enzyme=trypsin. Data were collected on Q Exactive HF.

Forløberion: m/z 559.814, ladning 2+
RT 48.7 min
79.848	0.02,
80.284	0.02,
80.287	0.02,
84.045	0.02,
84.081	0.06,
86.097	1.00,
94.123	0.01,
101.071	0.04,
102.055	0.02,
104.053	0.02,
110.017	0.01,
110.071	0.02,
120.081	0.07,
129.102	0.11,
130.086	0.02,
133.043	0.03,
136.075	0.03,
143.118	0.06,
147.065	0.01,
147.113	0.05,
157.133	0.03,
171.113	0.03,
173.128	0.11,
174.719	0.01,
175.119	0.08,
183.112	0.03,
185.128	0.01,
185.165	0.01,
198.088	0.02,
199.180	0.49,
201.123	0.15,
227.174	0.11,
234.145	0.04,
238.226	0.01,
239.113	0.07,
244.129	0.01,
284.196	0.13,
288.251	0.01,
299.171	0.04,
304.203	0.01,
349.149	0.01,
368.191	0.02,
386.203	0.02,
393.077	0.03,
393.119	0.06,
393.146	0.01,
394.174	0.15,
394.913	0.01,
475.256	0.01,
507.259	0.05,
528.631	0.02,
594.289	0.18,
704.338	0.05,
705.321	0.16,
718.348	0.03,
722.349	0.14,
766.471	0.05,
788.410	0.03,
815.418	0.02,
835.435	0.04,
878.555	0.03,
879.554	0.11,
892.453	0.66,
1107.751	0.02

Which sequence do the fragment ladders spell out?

The neutral mass calculated from the precursor m/z 559.814 and charge 2+ is 1117.613 Da.

With water plus a proton (19.018) as the starting point, the y ladder from the C-terminus reads:
y1 147.113: +128.095 = K
y2 234.145: +87.032 = S
y3 394.174: +160.029 = C(+57.02)
y4 507.259: +113.085 = L/I
y5 594.289: +87.030 = S
y6 722.349: +128.060 = Q
y7 835.435: +113.086 = L/I
y8 892.453: +57.018 = G
The gap from the last y ion to the whole peptide (MH+) is 226.17, which corresponds to perhaps L/I + L/I

b ions in order from the N-terminus, measured from a proton (1.007):
b2 227.174: +226.167 = perhaps L/I + L/I
b3 284.196: +57.022 = G

From these steps alone: [226.167 Da]GLQSLC[Carbamidomethyl]SK. I and L are not distinguished.

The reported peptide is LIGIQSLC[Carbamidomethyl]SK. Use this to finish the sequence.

LI weighs 226.168, for the gap of 226.167.
Peptide mass: 1117.617 Da (calculated).

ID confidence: near certain, 99%
Fragment matches:
147.113 y1+
234.145 y2+
394.174 y3+
507.259 y4+
594.289 y5+
722.349 y6+
835.435 y7+
892.453 y8+
227.174 b2+
284.196 b3+
129.102 y1-H2O+
130.086 y1-NH3+
704.338 y6-H2O+
705.321 y6-NH3+
199.180 a2+
143.118 internal IG-CO
171.113 internal IG
173.128 internal SL-CO
183.112 internal SL-H2O
201.123 internal SL
299.171 internal GIQ
386.203 internal GIQS
84.045 immonium Q-NH3
84.081 immonium K-NH3
86.097 immonium L/I
101.071 immonium Q
133.043 immonium C(cam)